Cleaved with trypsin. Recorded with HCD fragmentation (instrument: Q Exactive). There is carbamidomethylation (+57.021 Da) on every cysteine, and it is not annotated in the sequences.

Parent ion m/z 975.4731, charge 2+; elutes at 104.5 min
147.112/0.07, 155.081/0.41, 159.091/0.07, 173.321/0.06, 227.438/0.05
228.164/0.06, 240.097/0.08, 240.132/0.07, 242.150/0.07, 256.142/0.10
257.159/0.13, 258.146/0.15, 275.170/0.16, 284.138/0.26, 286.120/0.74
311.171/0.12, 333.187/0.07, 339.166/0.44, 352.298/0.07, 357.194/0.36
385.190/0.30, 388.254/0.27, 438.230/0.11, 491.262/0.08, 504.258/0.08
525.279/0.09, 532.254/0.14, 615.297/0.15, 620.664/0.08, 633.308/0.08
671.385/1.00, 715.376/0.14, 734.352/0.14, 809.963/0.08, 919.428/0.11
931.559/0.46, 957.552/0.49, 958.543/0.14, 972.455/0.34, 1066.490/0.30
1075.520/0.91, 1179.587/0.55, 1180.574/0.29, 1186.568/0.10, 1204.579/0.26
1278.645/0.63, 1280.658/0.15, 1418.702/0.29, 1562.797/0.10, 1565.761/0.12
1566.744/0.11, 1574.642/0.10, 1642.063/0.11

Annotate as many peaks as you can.
y1 = 147.112 | y2 = 333.187 | y4 = 491.262 | y6 = 734.352 | y9 = 1075.520 | y10 = 1204.579 | y12 = 1418.702 | y13 = 1565.761 | b2 = 155.081 | b3 = 286.120 | b4 = 385.190 | b5 = 532.254 | b6 = 633.308 | y10-H2O = 1186.568 | b6-H2O = 615.297 | a4 = 357.194 | imm. W = 159.091

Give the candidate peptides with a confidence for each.
  PGMVFTIEPMINEGTWK (0.99)